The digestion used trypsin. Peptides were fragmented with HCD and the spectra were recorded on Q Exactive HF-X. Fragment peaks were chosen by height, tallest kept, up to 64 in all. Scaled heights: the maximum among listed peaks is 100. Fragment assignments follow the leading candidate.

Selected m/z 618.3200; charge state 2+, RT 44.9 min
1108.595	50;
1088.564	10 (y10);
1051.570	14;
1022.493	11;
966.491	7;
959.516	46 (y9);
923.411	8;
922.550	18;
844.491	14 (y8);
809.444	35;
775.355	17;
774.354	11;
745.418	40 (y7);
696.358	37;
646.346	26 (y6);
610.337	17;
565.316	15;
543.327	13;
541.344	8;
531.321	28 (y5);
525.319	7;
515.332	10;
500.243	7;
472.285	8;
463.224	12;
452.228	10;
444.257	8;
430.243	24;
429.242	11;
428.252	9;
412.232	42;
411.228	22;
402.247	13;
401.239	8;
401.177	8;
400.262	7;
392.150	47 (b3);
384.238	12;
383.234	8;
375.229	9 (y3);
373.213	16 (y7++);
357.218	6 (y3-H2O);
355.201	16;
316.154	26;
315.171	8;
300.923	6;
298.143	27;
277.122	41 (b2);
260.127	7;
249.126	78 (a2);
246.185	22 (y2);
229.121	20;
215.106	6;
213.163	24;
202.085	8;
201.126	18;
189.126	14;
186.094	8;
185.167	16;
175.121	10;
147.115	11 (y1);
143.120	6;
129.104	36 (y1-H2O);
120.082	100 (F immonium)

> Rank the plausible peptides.
#1 FEDVVDGVEVK, 99%
Apparently also in the isolation window: KGELLMIYNR, 2+, precursor 618.85. Ions: y1 175.121, b3 315.171, y3 452.228, b5 541.344, y4 565.316, y5 696.358, y6 809.444, y8 1051.570, y9 1108.595